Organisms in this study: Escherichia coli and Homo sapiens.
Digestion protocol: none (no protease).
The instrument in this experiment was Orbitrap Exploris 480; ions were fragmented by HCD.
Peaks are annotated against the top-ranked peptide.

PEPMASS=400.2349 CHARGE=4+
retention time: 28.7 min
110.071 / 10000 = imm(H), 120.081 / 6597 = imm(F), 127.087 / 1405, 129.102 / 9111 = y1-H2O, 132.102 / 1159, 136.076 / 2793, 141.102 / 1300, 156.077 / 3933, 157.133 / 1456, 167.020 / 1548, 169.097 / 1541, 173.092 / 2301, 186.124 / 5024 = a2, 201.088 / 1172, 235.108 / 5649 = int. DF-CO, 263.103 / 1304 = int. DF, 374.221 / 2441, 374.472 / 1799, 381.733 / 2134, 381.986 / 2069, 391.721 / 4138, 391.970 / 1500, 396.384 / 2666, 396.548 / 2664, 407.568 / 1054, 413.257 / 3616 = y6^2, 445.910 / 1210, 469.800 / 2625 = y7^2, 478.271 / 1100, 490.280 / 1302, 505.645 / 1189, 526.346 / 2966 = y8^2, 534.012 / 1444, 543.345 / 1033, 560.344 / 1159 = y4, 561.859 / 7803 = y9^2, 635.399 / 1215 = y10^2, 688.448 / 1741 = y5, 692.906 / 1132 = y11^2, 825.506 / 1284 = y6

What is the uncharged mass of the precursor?
1596.910 Da, i.e. (m/z − 1.00728) × 4.

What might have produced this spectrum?
NVDFALIHKERKK (confidence 99%)

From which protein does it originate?
Ribose-phosphate pyrophosphokinase 1 (PRPS1, P60891, Homo sapiens), residues 186 to 198 (shared; other genes: 1).

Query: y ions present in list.
y4, y5, y6, y7, y8, y9, y10 and y11.

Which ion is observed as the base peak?
The identity of the m/z 110.071 peak is imm(H): the immonium ion of histidine.